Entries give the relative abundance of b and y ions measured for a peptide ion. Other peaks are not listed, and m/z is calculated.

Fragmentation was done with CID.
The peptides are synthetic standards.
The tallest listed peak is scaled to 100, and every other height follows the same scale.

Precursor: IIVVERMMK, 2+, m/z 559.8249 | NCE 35
```text
227.175 / 25 (b2)
278.153 / 3 (y2)
283.151 / 1 (y4^2)
326.244 / 11 (b3)
347.672 / 1 (y5^2)
355.732 / 3 (b6^2)
397.207 / 7 (y6^2)
409.194 / 4 (y3)
421.252 / 1 (b7^2)
425.312 / 4 (b4)
446.741 / 71 (y7^2)
486.772 / 4 (b8^2)
503.283 / 24 (y8^2)
554.355 / 1 (b5)
565.295 / 8 (y4)
694.337 / 28 (y5)
710.456 / 6 (b6)
793.406 / 47 (y6)
841.496 / 13 (b7)
892.474 / 100 (y7)
972.537 / 25 (b8)
1005.558 / 2 (y8)
```

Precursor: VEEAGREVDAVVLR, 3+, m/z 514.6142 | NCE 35
```text
175.119 / 1 (y1)
194.139 / 1 (y3^2)
229.118 / 13 (b2)
243.674 / 1 (y4^2)
279.192 / 1 (y5^2)
288.203 / 2 (y2)
321.664 / 1 (b6^2)
336.706 / 1 (y6^2)
358.161 / 2 (b3)
386.185 / 2 (b7^2)
386.240 / 2 (y7^2)
387.271 / 10 (y3)
429.198 / 2 (b4)
435.719 / 7 (b8^2)
450.761 / 1 (y8^2)
486.219 / 6 (b5)
486.340 / 6 (y4)
493.233 / 7 (b9^2)
528.751 / 7 (b10^2)
528.812 / 7 (y9^2)
557.322 / 16 (y10^2)
557.377 / 16 (y5)
578.286 / 4 (b11^2)
592.841 / 18 (y11^2)
627.820 / 2 (b12^2)
642.321 / 1 (b6)
657.362 / 100 (y12^2)
672.404 / 10 (y6)
684.362 / 1 (b13^2)
721.884 / 14 (y13^2)
771.363 / 2 (b7)
771.472 / 2 (y7)
870.432 / 1 (b8)
900.515 / 1 (y8)
985.458 / 1 (b9)
1056.496 / 1 (b10)
1056.616 / 1 (y9)
1155.564 / 1 (b11)
```

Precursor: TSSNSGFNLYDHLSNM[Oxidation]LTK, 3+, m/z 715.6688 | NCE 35
```text
248.160 / 1 (y2)
276.119 / 1 (b3)
355.181 / 3 (y6^2)
361.245 / 1 (y3)
390.162 / 1 (b4)
477.194 / 2 (b5)
480.253 / 3 (y8^2)
534.215 / 1 (b6)
619.298 / 7 (y10^2)
622.323 / 8 (y5)
662.284 / 3 (b12^2)
675.840 / 7 (y11^2)
681.284 / 1 (b7)
709.355 / 4 (y6)
718.826 / 1 (b13^2)
732.861 / 4 (y12^2)
762.342 / 1 (b14^2)
795.327 / 1 (b8)
806.395 / 10 (y13^2)
822.439 / 2 (y7)
834.906 / 36 (y14^2)
878.422 / 43 (y15^2)
892.881 / 1 (b16^2)
935.444 / 31 (y16^2)
959.498 / 3 (y8)
978.960 / 100 (y17^2)
999.947 / 1 (b18^2)
1022.476 / 5 (y18^2)
1071.474 / 1 (b10)
1074.525 / 1 (y9)
1186.501 / 1 (b11)
1237.588 / 1 (y10)
1323.560 / 1 (b12)
1637.719 / 1 (b15)
```